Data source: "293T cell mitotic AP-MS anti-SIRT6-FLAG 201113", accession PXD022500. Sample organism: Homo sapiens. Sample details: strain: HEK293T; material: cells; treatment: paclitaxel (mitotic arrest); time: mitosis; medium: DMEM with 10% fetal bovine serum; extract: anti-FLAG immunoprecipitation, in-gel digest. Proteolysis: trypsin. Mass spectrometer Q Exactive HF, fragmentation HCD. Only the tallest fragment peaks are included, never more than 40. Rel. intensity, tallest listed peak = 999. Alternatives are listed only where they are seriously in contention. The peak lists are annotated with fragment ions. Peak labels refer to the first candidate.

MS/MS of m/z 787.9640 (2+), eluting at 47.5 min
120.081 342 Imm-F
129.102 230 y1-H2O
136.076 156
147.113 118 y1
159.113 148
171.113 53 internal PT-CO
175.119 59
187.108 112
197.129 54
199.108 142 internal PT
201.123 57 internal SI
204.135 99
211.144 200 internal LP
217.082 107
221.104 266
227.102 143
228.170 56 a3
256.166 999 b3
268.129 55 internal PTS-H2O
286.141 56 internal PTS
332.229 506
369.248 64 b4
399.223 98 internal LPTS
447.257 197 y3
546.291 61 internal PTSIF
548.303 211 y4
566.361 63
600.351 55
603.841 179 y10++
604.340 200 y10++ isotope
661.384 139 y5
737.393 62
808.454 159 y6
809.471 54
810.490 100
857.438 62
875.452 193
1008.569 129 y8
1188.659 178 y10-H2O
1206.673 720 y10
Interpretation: AAILPTSIFLTNK[Carboxymethyl]K
Estimated confidence: moderate
Neutral mass: 1573.913 Da